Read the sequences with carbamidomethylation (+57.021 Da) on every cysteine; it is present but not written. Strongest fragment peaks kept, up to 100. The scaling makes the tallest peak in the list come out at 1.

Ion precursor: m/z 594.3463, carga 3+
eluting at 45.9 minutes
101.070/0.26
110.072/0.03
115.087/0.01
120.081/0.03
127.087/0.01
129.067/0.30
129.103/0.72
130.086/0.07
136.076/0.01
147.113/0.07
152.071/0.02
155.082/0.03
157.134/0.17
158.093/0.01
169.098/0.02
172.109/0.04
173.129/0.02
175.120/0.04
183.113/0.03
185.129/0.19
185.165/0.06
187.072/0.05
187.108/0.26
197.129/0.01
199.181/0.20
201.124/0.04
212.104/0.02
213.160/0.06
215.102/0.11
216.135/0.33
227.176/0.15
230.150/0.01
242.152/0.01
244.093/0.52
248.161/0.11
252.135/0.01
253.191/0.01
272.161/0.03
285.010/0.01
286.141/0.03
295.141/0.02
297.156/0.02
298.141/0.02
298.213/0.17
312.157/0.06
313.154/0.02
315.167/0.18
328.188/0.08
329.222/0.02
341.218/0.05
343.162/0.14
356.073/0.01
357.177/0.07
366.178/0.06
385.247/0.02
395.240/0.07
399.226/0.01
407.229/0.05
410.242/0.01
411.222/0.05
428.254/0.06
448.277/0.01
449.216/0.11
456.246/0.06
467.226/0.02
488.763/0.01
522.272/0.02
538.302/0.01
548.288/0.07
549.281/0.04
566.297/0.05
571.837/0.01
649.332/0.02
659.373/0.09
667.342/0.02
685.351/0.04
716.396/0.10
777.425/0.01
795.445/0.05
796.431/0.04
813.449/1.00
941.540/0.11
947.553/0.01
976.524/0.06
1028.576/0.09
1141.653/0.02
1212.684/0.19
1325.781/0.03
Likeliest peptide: GADVLIALSKPGPNTVTK - very strong
Modified residues: none | Formula: C79H137N21O25 | Monoisotopic mass: 1780.0094 Da | Error: +4.3 ppm | Explained intensity: 82% | Cleavages seen: 13 of 17 | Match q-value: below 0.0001 | Precursor neutral mass: 1780.017 Da
Matched peaks: 147.11: y1+, 248.16: y2+, 448.28: y4+, 659.37: y6+, 716.40: y7+, 813.45: y8+, 407.23: y8++, 941.54: y9+, 1028.58: y10+, 1141.65: y11+, 1325.78: y13+, 129.07: b2+, 244.09: b3+, 343.16: b4+, 456.25: b5+, 129.10: y1-H2O+, 130.09: y1-NH3+, 230.15: y2-H2O+, 329.22: y3-H2O+, 101.07: a2+, 315.17: a4+, 428.25: a5+, 127.09: internal-PG-CO, 155.08: internal-PG, 157.13: internal-IA-CO, 173.13: internal-LS-CO, 183.11: internal-LS-H2O, 185.13: internal-IA, 185.17: internal-VL-CO, 187.07: internal-AD, 187.11: internal-DV-CO, 199.18: internal-LI-CO, 201.12: internal-LS, 212.10: internal-PN, 213.16: internal-VL, 215.10: internal-DV, 216.14: internal-SK, 227.18: internal-LI, 252.14: internal-PGP, 272.16: internal-ALS, 286.14: internal-ADV, 295.14: internal-PNT-H2O, 298.21: internal-LIA, 313.15: internal-PNT, 328.19: internal-DVL, 366.18: internal-PGPN, 385.25: internal-IALS, 399.23: internal-ADVL, 467.23: internal-PGPNT, 566.30: internal-PGPNTV

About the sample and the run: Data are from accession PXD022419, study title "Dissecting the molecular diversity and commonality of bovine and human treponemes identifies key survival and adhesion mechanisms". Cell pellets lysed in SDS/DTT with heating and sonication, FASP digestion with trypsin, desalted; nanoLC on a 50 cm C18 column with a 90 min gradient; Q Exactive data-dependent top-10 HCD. Experimental condition: material: cell pellet. The sample was digested using trypsin. MS/MS acquired on Q Exactive.